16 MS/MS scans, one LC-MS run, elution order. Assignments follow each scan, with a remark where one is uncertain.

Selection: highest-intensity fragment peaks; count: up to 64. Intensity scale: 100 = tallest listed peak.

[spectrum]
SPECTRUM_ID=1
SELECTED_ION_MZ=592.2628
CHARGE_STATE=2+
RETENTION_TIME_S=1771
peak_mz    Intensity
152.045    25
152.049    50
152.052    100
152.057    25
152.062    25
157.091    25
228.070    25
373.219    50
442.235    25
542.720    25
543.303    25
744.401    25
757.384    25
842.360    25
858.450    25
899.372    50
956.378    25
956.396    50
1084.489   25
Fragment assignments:
373.219: y3
442.235: y4-H3PO4
542.720: y12++
899.372: y9
956.378: y10
Peptide call: VGAGGGGSTS(ph)PTR (medium); alternatively VGAGGGGS(ph)TSPTR (very low)
The fragments leave the site open.

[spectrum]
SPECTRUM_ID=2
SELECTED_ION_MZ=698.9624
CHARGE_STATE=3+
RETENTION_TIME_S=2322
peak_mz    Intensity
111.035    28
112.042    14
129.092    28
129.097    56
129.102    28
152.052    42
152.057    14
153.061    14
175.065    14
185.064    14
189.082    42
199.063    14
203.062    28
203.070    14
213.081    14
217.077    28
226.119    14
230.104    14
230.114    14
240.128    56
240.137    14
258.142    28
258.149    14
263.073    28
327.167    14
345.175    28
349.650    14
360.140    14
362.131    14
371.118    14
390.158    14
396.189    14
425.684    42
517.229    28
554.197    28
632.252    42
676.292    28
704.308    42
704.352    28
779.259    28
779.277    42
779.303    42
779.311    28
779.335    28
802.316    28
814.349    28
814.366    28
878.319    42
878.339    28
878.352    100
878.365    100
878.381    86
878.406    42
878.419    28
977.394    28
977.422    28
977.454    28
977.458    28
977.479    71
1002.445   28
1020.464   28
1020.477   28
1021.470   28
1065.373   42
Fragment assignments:
203.070: b2
345.175: y3-H3PO4
371.118: b4-H2O
517.229: b5
632.252: b6
704.308: y6-H3PO4
779.277: b7
878.352: b8
977.422: b9
1020.464: y9-H3PO4
1021.470: y9-H3PO4 M+1
Peptide call: DSADKDM(ox)VVSTQTEEKS(ph)E (medium); alternatively DSADKDM(ox)VVSTQT(ph)EEKSE (very low)
The fragments leave the site open.

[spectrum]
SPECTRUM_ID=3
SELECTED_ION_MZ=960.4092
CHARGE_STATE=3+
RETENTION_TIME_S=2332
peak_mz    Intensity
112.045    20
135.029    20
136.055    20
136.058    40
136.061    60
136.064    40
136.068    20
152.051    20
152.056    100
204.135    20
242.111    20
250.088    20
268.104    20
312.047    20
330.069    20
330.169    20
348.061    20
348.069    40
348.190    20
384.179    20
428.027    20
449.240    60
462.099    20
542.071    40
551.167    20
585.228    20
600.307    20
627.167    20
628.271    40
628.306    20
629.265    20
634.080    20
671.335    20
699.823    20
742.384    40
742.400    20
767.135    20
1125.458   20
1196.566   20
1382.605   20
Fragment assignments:
204.135: y2
348.190: y4
449.240: y5
600.307: b7
671.335: b8
742.384: b9
Peptide call: LPGSSSAAAGNNGNGAASTASAGSM(ox)S(ph)GTTGSGK (very low); alternatively LPGSSSAAAGNNGNGAASTASAGS(ph)M(ox)SGTTGSGK (very low); alternatively LPGSSSAAAGNNGNGAASTASAGSM(ox)SGT(ph)TGSGK (very low); alternatively LPGSSSAAAGNNGNGAASTAS(ph)AGSM(ox)SGTTGSGK (very low)
The fragments leave the site open.

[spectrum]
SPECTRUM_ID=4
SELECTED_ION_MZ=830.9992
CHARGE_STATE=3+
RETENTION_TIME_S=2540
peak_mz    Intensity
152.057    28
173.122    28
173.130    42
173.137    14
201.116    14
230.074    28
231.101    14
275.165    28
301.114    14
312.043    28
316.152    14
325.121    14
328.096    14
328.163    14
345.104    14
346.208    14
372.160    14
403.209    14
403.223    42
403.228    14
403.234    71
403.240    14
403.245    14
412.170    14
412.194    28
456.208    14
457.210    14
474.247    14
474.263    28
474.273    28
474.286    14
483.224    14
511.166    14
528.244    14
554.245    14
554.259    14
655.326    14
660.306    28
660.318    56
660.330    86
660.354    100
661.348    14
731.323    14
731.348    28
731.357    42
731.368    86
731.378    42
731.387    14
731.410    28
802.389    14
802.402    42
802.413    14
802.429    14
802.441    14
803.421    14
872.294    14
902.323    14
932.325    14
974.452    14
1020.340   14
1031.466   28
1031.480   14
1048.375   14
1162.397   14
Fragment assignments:
301.114: int(DGGA)
345.104: int(DGGD)
346.208: y4
403.228: y5
474.263: y6
483.224: b6-H3PO4
554.259: b7-H3PO4
660.330: y8
731.368: y9
802.402: y10
974.452: y12
1031.480: y13
Peptide call: S(ph)IDGGAATESM(ox)DGGDGGDAAGEAGAAGK (low); alternatively SIDGGAATES(ph)M(ox)DGGDGGDAAGEAGAAGK (very low); alternatively SIDGGAAT(ph)ESM(ox)DGGDGGDAAGEAGAAGK (very low)
The fragments leave the site open.

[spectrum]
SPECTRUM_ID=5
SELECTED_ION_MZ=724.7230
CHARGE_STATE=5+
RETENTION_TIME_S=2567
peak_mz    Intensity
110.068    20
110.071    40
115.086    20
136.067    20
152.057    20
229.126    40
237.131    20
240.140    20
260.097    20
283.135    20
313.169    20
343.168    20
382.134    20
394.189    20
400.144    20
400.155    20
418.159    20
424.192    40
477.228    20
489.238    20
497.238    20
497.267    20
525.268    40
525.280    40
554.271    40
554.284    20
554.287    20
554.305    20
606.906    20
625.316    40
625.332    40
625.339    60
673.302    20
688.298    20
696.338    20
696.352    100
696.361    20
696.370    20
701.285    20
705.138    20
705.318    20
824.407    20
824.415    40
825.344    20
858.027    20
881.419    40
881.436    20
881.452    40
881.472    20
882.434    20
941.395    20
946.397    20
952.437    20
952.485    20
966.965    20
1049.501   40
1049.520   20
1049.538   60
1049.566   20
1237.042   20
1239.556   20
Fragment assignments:
110.071: imm H
229.126: y2-NH3
343.168: y3-NH3
400.144: b5-H2O
418.159: b5
497.267: y4
525.268: y12++
554.284: y5
625.316: y6
696.352: y7
824.415: y9
881.436: y10
882.434: y10 M+1
952.485: y11
1049.520: y12
1237.042: b28-H3PO4++
Peptide call: SDGSAVAAGHS(ph)PSDVHNSGGSGHGGSAFPAGGAAAGHNAR (very low); alternatively SDGSAVAAGHSPS(ph)DVHNSGGSGHGGSAFPAGGAAAGHNAR (very low); alternatively SDGSAVAAGHSPSDVHNS(ph)GGSGHGGSAFPAGGAAAGHNAR (very low)
The fragments leave the site open.

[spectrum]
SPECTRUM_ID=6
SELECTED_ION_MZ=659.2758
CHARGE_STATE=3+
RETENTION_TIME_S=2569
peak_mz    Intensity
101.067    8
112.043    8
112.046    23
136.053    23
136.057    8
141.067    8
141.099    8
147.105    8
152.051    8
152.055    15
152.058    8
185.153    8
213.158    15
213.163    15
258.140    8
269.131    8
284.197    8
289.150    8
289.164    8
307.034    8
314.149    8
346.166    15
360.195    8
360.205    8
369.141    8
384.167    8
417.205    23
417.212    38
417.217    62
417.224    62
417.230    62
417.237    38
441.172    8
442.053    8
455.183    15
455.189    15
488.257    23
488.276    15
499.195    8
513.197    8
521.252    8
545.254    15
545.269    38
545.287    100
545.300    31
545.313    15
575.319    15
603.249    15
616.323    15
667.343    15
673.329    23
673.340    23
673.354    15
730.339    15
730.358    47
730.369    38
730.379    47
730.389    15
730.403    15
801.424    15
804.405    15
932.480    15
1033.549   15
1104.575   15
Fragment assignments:
213.158: b2
284.197: b3
289.164: y3
360.195: y4
417.224: y5
488.257: y6
545.287: y7
616.323: y8
667.343: b8-H3PO4
673.340: y9
730.358: y10
Peptide call: VLAGGS(ph)EAGGS(ph)EAGGAGAGAGGR (high)
Precursor mass error: +11.2 ppm | Intensity explained: 26% | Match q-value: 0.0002

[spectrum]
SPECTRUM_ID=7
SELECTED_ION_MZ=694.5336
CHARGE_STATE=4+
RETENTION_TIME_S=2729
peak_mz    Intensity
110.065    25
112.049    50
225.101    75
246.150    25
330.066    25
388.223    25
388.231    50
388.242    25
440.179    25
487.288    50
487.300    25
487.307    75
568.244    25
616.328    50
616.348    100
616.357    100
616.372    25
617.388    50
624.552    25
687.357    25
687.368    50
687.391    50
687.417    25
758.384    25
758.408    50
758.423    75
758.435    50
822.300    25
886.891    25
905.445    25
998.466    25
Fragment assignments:
225.101: b2
388.231: y4
487.300: y5
568.244: b6
616.348: y6
687.368: y7
758.423: y8
822.300: b16-H3PO4++
905.445: y9
Peptide call: HSGTGQAGM(ox)HS(ph)YDSDNEM(ox)AAEVAAAR (low); alternatively HSGTGQAGM(ox)HSYDS(ph)DNEM(ox)AAEVAAAR (very low); alternatively HSGTGQAGM(ox)HSY(ph)DSDNEM(ox)AAEVAAAR (very low); alternatively HSGT(ph)GQAGM(ox)HSYDSDNEM(ox)AAEVAAAR (very low)
The fragments leave the site open.

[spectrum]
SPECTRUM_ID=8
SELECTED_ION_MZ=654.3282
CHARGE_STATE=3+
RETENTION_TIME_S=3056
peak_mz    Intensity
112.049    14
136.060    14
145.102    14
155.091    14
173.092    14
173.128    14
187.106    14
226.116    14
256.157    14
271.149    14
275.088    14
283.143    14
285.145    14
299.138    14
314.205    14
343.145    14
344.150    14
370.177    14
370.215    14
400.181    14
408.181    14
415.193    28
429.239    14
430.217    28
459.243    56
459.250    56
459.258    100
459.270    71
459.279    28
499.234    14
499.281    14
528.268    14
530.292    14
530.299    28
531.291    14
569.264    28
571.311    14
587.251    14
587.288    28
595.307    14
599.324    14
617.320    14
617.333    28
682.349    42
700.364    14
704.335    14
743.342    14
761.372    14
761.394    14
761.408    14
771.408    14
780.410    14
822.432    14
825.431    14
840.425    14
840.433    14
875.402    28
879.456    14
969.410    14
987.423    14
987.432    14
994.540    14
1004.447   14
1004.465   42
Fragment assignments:
173.092: b2
187.106: y2-NH3
226.116: b3-H2O
370.177: b5-H2O
400.181: int(VENG)
459.258: y5
530.292: y6
569.264: b8-H2O
587.288: b8
599.324: y7-H2O
617.320: y7
682.349: b9-H2O
700.364: b9
761.372: y9
771.408: b10
840.425: b11-H2O
987.432: y11-NH3
1004.465: y11
Peptide call: ATASGGAALASVENGSSAPSAGK (fairly high)
Precursor mass error: +6.6 ppm | Intensity explained: 33% | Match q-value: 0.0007

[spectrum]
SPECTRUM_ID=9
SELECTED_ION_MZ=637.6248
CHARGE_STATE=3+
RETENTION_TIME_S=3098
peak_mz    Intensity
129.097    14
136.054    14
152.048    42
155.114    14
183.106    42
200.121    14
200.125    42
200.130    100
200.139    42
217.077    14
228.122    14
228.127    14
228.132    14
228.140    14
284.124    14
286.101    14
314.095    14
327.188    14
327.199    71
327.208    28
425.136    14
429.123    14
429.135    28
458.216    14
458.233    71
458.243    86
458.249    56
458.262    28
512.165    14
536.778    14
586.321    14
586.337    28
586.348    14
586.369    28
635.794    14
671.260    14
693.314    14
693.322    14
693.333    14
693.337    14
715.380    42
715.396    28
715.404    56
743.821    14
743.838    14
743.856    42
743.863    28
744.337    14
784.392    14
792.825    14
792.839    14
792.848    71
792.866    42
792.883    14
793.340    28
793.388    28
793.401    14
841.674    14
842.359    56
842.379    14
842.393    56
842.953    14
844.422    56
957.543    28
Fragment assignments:
200.139: a2
228.132: b2
284.124: int(PGE)
327.199: b3
458.233: y4
586.337: y5
635.794: y11-H3PO4++
693.314: y12-H3PO4++
715.380: y6
743.838: y13-H3PO4++
744.337: y13-H3PO4++ M+1
792.825: y13++
842.359: y14++
844.422: y7
Peptide call: NLVTDS(ph)EDLEEKPGER (high)
Precursor mass error: +11.5 ppm | Intensity explained: 26%

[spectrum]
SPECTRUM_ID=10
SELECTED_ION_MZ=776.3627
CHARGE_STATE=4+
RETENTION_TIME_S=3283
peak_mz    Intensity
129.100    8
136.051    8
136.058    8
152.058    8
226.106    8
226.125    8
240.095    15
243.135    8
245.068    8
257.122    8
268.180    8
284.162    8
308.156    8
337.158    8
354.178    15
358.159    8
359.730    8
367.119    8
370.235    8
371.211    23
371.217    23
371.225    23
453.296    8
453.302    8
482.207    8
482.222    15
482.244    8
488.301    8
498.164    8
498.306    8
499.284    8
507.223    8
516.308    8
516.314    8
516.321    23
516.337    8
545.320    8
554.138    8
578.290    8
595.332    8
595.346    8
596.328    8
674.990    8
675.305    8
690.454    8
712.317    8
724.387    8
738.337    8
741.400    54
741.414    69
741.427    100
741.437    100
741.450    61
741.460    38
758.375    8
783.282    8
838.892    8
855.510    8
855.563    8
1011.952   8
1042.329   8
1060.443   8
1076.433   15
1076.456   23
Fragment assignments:
268.180: b2-NH3
371.217: y6++
371.225: y3-NH3
453.296: b4
498.306: y4-H2O
499.284: y4-NH3
516.314: y4
724.387: y6-NH3
741.427: y6
838.892: b17-H3PO4++
Peptide call: KRPAPPAGS(ph)DDDDGDLSDDDELPQQQLK (very low); alternatively KRPAPPAGSDDDDGDLS(ph)DDDELPQQQLK (very low)
The fragments leave the site open.

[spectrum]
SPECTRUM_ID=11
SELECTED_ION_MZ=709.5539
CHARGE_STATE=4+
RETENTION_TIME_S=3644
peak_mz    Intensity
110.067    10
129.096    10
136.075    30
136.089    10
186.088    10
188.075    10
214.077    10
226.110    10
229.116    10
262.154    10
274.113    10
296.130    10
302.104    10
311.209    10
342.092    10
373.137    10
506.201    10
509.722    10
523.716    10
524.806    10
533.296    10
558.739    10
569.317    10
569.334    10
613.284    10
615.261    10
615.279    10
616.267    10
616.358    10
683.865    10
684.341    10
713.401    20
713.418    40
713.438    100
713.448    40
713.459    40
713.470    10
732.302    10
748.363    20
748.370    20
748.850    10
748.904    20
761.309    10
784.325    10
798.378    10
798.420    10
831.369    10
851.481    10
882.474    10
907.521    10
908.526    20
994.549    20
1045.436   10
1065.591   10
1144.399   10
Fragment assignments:
136.075: imm Y
186.088: b3
262.154: y2
302.104: int(DDA)
373.137: int(DDAA)
533.296: y11++
615.279: b7
713.438: y7
748.363: y15++
907.521: y9
994.549: y10
1065.591: y11
Peptide call: GGAAKDDES(ph)S(ph)YVEDDAASGHPGALLSR (low); alternatively GGAAKDDESS(ph)Y(ph)VEDDAASGHPGALLSR (very low); alternatively GGAAKDDES(ph)SY(ph)VEDDAASGHPGALLSR (very low)
The fragments leave the site open.

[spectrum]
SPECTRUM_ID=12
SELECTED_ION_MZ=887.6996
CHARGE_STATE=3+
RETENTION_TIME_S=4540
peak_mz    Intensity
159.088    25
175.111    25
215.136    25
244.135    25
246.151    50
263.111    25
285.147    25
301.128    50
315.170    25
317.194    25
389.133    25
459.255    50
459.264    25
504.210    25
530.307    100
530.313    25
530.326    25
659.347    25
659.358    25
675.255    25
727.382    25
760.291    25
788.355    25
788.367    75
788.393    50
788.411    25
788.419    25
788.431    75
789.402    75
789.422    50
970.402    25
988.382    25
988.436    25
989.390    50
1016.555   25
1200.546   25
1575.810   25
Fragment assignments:
246.151: y2
301.128: b3
317.194: y3
389.133: int(SDGE)
459.264: y5
530.307: y6
659.347: y7
788.355: y15-H3PO4++
788.393: y8
988.382: b11
1200.546: y12-H3PO4
Peptide call: GGWSDGEGNGAPDYDS(ph)DIEEAAAAAR (fairly high)
Precursor mass error: +17.6 ppm | Intensity explained: 33%

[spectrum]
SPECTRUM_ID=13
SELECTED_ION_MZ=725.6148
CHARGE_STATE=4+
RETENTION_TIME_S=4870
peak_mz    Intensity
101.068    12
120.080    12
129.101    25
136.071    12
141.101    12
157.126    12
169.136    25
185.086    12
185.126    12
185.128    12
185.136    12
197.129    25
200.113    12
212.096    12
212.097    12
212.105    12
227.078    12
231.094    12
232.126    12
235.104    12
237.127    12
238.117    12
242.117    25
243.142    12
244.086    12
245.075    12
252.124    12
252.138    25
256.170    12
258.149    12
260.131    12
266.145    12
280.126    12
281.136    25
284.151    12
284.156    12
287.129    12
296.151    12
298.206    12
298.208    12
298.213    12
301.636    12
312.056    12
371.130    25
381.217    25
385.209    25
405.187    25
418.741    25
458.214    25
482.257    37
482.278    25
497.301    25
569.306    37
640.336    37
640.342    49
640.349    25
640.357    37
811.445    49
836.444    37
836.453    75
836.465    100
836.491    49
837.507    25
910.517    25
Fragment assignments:
185.128: b2
298.213: b3
381.217: y3
482.257: y4
497.301: b5
640.336: y6
811.445: b8
836.453: y8
910.517: b9
Peptide call: LALAQANEVAASALESVDET(ph)PVSATYAK (low); alternatively LALAQANEVAASALES(ph)VDETPVSATYAK (very low); alternatively LALAQANEVAAS(ph)ALESVDETPVSATYAK (very low)
The fragments leave the site open.

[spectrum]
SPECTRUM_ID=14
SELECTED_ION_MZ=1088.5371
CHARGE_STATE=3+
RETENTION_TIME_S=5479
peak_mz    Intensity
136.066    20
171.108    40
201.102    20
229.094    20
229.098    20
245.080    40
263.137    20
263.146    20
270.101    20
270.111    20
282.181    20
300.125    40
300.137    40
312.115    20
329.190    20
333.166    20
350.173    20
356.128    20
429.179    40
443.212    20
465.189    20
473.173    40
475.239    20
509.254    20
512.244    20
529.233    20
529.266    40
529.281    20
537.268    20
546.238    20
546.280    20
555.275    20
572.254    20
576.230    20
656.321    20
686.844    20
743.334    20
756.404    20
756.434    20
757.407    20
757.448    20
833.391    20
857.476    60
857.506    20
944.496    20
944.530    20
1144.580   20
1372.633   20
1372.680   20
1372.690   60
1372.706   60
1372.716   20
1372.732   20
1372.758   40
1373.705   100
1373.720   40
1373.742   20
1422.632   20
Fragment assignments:
529.266: b6
537.268: y11++
546.280: y6
686.844: y14++
756.434: y8
857.476: y9
944.496: y10
1144.580: y12
1372.680: y14
Peptide call: AVAESAVDVESYVDELDVPMAESTPLAAAGEK (fairly high)
Precursor mass error: +14.0 ppm | Intensity explained: 16% | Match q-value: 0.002

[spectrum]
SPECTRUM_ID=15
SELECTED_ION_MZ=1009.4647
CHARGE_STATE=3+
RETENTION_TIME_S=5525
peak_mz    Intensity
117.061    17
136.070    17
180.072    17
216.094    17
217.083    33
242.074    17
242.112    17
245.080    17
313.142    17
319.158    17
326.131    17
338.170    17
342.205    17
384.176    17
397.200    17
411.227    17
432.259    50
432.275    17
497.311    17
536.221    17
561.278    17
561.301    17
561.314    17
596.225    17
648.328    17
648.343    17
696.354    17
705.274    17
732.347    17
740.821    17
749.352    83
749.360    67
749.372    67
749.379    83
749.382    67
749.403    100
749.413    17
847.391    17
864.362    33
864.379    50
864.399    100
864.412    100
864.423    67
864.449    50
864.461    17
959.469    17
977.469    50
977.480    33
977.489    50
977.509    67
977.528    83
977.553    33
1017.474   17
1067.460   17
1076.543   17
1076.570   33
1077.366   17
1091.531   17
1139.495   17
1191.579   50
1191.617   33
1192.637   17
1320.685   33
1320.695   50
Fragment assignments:
216.094: b3
342.205: int(DLI)
432.259: y4
561.301: y5
648.328: y6
705.274: b8
732.347: y7-NH3
749.379: y7
847.391: y8-NH3
864.412: y8
959.469: y9-H2O
977.489: y9
1076.570: y10
1139.495: b21++
1191.579: y11
Peptide call: SGASTDADM(ox)FAS(ph)KDLIEDVLDTSELGSR (medium); alternatively SGAS(ph)TDADM(ox)FASKDLIEDVLDTSELGSR (very low); alternatively SGAST(ph)DADM(ox)FASKDLIEDVLDTSELGSR (very low); alternatively S(ph)GASTDADM(ox)FASKDLIEDVLDTSELGSR (very low)
The fragments leave the site open.

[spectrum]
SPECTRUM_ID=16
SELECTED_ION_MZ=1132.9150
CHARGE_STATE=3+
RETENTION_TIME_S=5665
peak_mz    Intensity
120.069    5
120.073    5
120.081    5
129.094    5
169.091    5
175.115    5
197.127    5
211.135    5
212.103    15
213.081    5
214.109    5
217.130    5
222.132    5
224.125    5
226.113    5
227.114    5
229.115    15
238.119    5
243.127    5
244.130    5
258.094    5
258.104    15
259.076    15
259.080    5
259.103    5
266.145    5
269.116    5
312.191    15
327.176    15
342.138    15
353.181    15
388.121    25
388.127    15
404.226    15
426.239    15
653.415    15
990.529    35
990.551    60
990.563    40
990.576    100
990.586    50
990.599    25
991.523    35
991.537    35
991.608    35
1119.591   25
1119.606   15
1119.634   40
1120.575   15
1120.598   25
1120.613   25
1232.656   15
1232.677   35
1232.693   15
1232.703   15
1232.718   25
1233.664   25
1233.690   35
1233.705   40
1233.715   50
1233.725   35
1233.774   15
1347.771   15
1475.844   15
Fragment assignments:
120.081: imm F
404.226: y4
990.529: y9
1119.591: y10
1232.656: y11
Peptide call: KPQT(ph)VVVTEVEEM(ox)EVEQIIEPLTFQSAAR (low); alternatively KPQTVVVT(ph)EVEEM(ox)EVEQIIEPLTFQSAAR (very low)
The fragments leave the site open.

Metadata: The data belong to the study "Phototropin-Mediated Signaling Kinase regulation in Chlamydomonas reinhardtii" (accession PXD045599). The material is from Chlamydomonas reinhardtii. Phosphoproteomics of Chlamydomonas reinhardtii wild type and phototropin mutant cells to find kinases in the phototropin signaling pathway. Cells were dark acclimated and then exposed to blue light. Enzyme used for proteolysis: trypsin. Instrument for these spectra: TripleTOF 5600.